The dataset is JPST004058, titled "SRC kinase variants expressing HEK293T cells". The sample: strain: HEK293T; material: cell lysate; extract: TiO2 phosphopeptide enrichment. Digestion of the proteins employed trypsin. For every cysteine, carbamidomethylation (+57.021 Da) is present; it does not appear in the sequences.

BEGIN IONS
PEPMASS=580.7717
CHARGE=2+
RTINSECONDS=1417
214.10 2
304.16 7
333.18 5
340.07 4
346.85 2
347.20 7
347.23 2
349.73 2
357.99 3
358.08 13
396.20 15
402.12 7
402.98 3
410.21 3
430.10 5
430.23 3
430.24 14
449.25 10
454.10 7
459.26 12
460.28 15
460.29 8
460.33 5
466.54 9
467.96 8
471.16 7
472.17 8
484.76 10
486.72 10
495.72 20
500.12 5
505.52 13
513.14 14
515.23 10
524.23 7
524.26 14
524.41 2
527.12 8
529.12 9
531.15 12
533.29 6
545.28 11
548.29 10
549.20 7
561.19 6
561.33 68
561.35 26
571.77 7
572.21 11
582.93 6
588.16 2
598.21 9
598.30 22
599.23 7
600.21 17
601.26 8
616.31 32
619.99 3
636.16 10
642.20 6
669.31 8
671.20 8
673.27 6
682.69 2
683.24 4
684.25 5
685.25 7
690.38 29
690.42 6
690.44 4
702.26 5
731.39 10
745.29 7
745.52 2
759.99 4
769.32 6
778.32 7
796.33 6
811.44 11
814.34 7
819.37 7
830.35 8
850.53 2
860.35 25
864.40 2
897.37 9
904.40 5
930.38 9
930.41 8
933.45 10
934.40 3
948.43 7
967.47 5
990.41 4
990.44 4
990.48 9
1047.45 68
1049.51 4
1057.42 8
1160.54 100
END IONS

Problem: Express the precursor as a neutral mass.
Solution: The expression (m/z − 1.00728) × 2 evaluates to 1159.529 Da.

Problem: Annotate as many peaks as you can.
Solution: 347.20 -> y3+; 460.28 -> y4+; 561.33 -> y5+; 690.38 -> y6+; 990.44 -> y8+; 495.72 -> y8++; 1047.45 -> y9+; 524.23 -> y9++; 471.16 -> b4+; 600.21 -> b5+; 814.34 -> b7+; 486.72 -> y8-H2O++; 515.23 -> y9-H2O++; 683.24 -> b6-H2O+; 796.33 -> b7-H2O+; 897.37 -> b8-H2O+; 572.21 -> a5+; 571.77 -> parent-H2O++; 1160.54 -> parent+; 358.08 -> internal GGY[Phospho]; 430.10 -> internal GY[Phospho]E; 531.15 -> internal GY[Phospho]ET

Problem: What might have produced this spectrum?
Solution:
#1 LGGY[Phospho]ETITAR (99%)

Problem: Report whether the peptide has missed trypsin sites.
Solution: No.

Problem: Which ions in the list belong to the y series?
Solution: y3, y4, y5, y6, y8 and y9.

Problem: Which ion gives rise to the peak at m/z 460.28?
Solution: m/z 460.28 corresponds to y4+, i.e. the last 4 residues (ITAR), charge 1+.